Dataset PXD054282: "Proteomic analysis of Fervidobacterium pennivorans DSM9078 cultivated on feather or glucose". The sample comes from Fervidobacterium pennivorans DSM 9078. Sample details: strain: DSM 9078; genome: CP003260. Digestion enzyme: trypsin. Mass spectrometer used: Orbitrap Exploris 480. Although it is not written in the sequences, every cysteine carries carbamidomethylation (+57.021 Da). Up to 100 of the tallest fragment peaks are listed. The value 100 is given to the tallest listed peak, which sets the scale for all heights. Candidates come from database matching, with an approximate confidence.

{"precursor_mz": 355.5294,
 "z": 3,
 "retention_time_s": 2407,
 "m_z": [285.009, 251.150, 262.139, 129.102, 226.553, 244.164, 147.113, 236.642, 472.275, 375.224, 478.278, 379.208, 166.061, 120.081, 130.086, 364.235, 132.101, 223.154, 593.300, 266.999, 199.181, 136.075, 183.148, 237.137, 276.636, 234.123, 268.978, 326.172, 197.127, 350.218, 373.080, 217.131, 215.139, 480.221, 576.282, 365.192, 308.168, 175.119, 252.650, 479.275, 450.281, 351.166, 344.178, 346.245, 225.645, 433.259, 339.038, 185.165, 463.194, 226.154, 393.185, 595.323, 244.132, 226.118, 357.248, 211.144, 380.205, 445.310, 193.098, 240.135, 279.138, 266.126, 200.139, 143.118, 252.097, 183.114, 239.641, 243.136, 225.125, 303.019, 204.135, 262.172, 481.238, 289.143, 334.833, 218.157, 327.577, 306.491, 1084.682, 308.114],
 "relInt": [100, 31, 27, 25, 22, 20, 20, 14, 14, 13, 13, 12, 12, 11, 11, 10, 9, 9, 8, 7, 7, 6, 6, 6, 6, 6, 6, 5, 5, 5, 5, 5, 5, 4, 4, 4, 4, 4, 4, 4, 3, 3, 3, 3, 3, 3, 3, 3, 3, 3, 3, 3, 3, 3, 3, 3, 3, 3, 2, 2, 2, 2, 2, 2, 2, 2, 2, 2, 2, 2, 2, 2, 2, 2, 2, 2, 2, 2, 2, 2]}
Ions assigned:
m/z 147.113: y(1) +K
m/z 262.139: y(2) +D
m/z 375.224: y(3) +L
m/z 472.275: y(4) +P
m/z 236.642: y(4)^2
m/z 251.150: b(2) +IH
m/z 364.235: b(3) +I
m/z 478.278: b(4) +N
m/z 239.641: b(4)^2
m/z 593.300: b(5) +D
m/z 129.102: y(1)-18
m/z 130.086: y(1)-17
m/z 244.132: y(2)-18
m/z 576.282: b(5)-17
m/z 223.154: a(2)
m/z 450.281: a(4)
m/z 326.172: internal DPL
m/z 365.192: internal HIN
m/z 480.221: internal HIND
Leading candidate: IHINDPLDK
Match confidence: very strong
Molecular formula: C47H77N13O15
Theoretical neutral mass: 1063.5662 Da
Error: +0.2 ppm
Intensity explained: 38%
Cleavages seen: 7 of 8
Precursor neutral mass: 1063.566 Da
Residues whose order the peaks leave open: I1-H2